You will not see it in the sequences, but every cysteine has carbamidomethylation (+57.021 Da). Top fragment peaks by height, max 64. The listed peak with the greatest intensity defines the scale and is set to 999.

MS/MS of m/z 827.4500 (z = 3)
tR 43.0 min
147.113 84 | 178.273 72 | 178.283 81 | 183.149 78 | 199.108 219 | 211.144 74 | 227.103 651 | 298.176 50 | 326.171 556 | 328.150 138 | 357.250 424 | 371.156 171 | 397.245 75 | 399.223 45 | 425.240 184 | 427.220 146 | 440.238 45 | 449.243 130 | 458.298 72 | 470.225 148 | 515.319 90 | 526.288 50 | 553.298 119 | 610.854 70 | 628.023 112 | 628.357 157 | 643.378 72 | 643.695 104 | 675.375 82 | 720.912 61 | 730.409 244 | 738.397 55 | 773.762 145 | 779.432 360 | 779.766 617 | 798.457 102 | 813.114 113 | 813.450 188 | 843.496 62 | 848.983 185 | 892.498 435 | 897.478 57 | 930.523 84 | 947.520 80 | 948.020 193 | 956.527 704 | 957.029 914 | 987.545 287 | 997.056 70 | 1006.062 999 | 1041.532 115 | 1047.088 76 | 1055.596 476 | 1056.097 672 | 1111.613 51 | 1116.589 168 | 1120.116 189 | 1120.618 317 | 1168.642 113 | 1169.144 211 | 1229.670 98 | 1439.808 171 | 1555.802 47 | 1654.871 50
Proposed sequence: [+43.0058]-TPEVVQSTRPIIEGSISQGTPIK 85%
Modified residues: carbamylation on the N-terminus
Cleavages seen: 20 of 22
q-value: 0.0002
Precursor neutral mass: 2479.328 Da
Explained peaks:
mz,ion
147.113,y1+
183.149,internal PI-CO
199.108,internal TP
211.144,internal PI
227.103,internal PE
326.171,internal PEV
357.250,y3+
371.156,b3+
425.240,internal PEVV
458.298,y4+
470.225,b4+
515.319,y5+
553.298,internal PEVVQ
643.378,y6+
730.409,y7+
738.397,b13-H2O++
779.432,y22+++
779.766,y22+++ M+1
798.457,y15++
843.496,y8+
848.983,y16++
892.498,y17++
930.523,y9+
947.520,y18-H2O++
948.020,y18-NH3++
956.527,y18++
957.029,y18++ M+1
987.545,y10+
997.056,y19-H2O++
1006.062,y19++
1041.532,b9+
1047.088,y20-NH3++
1055.596,y20++
1056.097,y20++ M+1
1111.613,y21-NH3++
1116.589,y11+
1120.116,y21++
1120.618,y21++ M+1
1168.642,y22++
1169.144,y22++ M+1
1229.670,y12+
1439.808,y14+

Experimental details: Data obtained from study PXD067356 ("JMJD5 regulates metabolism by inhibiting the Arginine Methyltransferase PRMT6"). The study covers Homo sapiens and Mus musculus. Experimental condition: genotype: JMJD5 wild type. The digest was prepared with trypsin. Spectra from Orbitrap Fusion Lumos, fragmentation method HCD.